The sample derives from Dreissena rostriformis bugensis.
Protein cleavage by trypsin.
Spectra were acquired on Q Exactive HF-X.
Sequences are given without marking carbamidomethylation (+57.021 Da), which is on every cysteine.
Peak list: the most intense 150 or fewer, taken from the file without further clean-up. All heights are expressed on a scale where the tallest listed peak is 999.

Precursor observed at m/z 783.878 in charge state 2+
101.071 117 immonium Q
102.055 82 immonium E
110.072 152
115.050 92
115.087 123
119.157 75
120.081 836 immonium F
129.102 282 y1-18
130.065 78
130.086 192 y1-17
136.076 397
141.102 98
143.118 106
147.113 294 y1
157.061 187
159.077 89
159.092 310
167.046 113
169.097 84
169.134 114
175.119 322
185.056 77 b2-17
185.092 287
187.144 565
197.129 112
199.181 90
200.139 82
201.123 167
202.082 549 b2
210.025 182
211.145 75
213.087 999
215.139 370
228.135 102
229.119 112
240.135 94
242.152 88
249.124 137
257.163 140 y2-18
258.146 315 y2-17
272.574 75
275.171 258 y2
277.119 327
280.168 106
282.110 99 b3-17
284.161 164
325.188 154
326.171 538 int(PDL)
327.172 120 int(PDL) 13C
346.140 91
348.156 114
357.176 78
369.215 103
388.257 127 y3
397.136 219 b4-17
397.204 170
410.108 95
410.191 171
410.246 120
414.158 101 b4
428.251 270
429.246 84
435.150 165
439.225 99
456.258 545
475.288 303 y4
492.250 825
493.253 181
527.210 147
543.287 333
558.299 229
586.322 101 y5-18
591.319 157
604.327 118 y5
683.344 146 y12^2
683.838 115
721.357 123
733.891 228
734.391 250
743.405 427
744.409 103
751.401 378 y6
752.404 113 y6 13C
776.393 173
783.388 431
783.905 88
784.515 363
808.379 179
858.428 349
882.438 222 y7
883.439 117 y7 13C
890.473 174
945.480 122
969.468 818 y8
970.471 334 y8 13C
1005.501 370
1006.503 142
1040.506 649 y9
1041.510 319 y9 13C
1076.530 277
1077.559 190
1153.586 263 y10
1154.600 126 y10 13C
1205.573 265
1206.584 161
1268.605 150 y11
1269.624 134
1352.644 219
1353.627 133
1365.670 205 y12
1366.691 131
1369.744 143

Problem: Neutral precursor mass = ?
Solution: It is 1565.741 Da, since (m/z − 1.00728) × 2 gives that value.

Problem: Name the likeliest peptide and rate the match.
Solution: SNPDLASMFESIQK - 99%

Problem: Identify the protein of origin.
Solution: TATA-binding protein interacting (TIP20) domain-containing protein (DPMN_021261, A0A9D4SBN0, Dreissena polymorpha), residues 487 to 500.